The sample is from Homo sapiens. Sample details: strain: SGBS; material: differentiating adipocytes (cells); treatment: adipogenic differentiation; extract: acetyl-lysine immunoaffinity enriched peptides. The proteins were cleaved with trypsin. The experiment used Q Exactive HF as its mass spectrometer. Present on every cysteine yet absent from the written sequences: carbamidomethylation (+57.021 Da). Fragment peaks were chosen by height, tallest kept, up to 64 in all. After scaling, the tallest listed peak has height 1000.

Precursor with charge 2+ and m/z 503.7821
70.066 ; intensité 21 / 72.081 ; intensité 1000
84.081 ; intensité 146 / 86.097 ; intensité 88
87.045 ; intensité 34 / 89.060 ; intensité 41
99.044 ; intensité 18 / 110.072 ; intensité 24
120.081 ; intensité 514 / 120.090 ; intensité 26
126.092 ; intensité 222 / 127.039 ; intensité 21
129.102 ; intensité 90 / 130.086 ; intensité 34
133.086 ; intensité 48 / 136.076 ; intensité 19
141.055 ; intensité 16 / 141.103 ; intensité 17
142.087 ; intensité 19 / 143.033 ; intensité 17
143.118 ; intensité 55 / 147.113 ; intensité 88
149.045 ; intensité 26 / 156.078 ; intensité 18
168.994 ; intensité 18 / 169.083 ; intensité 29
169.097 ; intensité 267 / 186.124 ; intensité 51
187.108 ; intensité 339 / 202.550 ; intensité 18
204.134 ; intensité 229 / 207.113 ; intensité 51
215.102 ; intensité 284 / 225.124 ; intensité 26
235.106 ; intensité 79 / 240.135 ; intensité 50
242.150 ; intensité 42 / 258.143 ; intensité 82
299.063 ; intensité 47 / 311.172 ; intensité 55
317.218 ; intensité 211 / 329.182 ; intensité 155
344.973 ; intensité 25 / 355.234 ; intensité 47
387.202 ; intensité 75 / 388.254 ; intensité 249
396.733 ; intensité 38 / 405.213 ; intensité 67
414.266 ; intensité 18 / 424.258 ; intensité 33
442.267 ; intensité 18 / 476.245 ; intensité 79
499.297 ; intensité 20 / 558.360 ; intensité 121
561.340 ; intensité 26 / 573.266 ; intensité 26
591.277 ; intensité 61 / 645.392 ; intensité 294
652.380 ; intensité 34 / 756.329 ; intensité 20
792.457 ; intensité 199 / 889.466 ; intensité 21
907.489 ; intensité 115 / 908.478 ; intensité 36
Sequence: VDFSK[Acetyl]ALGK
Estimated probability: 0.99
Modified residues: acetylation on K5
Precursor error: +0.1 ppm
Backbone bonds with an ion: 8 of 8
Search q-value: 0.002
Protein's organism: Homo sapiens
Measured neutral mass: 1005.550 Da
Order taken from the database: none
Explained peaks: 72.081 immonium V, 120.081 immonium F, 187.108 a2+, 645.392 y6+, 215.102 b2+, 388.254 y4+, 204.134 y2+, 126.092 immonium K(ac)-NH3, 317.218 y3+, 792.457 y7+, 329.182 int(SK[Acetyl]A), 84.081 immonium K-NH3, 558.360 y5+, 907.489 y8+, 129.102 y1-H2O+, 86.097 immonium L/I, 147.113 y1+, 258.143 int(SK[Acetyl]), 235.106 int(FS), 387.202 int(FSK[Acetyl]-H2O), 405.213 int(FSK[Acetyl]), 143.118 immonium K(ac), 311.172 int(SK[Acetyl]A-H2O), 186.124 y2-H2O+, 207.113 int(FS-CO), 240.135 int(SK[Acetyl]-H2O), 355.234 int(K[Acetyl]AL), 242.150 int(K[Acetyl]A), 396.733 y7++, 130.086 y1-NH3+, 442.267 int(SK[Acetyl]AL)